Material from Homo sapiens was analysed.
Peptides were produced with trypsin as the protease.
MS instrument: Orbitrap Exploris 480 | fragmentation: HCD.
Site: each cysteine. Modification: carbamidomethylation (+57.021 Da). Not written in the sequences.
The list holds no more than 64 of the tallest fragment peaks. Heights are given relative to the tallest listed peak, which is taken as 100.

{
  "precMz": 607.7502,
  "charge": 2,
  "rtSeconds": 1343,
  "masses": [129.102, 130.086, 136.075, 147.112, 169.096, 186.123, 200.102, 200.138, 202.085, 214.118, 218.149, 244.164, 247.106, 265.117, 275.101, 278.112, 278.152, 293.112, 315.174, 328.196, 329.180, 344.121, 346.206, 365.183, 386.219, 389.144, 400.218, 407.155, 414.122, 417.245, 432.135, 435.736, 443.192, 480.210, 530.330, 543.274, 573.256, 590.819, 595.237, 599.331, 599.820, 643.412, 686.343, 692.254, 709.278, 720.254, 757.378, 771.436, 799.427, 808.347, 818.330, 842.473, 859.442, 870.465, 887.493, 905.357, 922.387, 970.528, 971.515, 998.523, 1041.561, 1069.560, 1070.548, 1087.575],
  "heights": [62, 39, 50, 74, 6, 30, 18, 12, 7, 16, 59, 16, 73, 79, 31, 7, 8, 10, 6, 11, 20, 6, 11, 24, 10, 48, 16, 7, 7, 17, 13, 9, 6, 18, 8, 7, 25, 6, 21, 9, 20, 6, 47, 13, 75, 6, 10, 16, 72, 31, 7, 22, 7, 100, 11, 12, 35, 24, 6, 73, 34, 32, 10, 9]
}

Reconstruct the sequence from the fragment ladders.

The neutral mass is 1213.486 Da for the 2+ precursor at m/z 607.7502.

In the y series, reading runs from the C-terminus and begins at water plus a proton (19.018):
y1 147.112: +128.094 = K
y2 278.152: +131.040 = M
y3 365.183: +87.031 = S
y4 480.210: +115.027 = D
y5 595.237: +115.027 = D
y6 709.278: +114.041 = N
y7 808.347: +99.069 = V
y8 922.387: +114.040 = N
Difference between MH+ and the last y ion: 292.11 = a gap that may be E + Y (this step gives no order)

The b ions, taken from the N-terminus, build up from a proton (1.007):
b2 293.112: +292.105 = a gap that may be E + Y (this step gives no order)
b3 407.155: +114.043 = N

Reading, N- to C-terminus: [gap 292.105]NVNDDSMK (unresolved stretches are given as masses).

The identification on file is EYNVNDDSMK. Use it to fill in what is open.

292.105 Da is EY, whose residues add up to 292.106.
Peptide mass: 1213.492 Da (calculated).

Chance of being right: 99%
Annotation: 129.102 -> y1-H2O, 130.086 -> y1-NH3, 136.075 -> Imm-Y, 147.112 -> y1, 265.117 -> a2, 275.101 -> b2-H2O, 278.152 -> y2, 293.112 -> b2, 365.183 -> y3, 389.144 -> b3-H2O, 407.155 -> b3, 432.135 -> int NDDS, 480.210 -> y4, 595.237 -> y5, 692.254 -> y6-NH3, 709.278 -> y6, 808.347 -> y7, 905.357 -> y8-NH3, 922.387 -> y8
Likely co-fragmented peptide: ASREEILAQAK, 2+, precursor 608.34. Ions: 218.149 -> y2, 315.174 -> b3, 346.206 -> y3, 417.245 -> y4, 530.330 -> y5, 573.256 -> b5, 643.412 -> y6, 686.343 -> b6, 799.427 -> b7, 870.465 -> b8, 998.523 -> b9, 1069.560 -> b10